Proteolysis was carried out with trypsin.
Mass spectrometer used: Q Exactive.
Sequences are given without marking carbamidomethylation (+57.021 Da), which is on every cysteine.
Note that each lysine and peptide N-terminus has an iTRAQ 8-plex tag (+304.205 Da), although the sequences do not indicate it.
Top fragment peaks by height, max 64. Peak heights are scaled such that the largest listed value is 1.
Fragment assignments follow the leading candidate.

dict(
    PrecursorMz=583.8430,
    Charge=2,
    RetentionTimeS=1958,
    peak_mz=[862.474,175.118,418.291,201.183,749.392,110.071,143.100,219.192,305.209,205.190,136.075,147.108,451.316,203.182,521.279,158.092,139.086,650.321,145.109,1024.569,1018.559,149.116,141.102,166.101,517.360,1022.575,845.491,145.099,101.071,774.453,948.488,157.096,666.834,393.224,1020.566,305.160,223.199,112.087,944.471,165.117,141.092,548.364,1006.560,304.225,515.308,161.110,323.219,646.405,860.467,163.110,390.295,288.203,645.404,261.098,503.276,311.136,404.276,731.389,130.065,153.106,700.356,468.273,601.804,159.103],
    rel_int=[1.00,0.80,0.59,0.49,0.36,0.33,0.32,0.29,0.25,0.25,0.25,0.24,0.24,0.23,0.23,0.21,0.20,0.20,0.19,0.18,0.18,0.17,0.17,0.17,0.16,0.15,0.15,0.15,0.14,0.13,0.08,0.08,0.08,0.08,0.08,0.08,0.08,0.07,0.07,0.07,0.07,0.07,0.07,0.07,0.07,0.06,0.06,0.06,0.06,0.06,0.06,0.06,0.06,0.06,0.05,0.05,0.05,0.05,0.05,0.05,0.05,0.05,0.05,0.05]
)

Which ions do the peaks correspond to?
175.118 = y1 +R | 393.224 = y3 +AF | 521.279 = y4 +Q | 650.321 = y5 +E | 749.392 = y6 +V | 418.291 = b1 +L | 517.360 = b2 +V | 646.405 = b3 +E | 774.453 = b4 +Q | 845.491 = b5 +A | 158.092 = y1-NH3 | 305.160 = y2-NH3 | 731.389 = y6-H2O | 390.295 = a1 | 101.071 = immonium Q | 112.087 = immonium R-NH3 | 305.209 = whole tag

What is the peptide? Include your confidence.
LVEQAFR
Probability: 99%

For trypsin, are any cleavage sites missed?
No.

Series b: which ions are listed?
b1, b2, b3, b4 and b5.

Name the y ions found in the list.
y1, y3, y4, y5 and y6.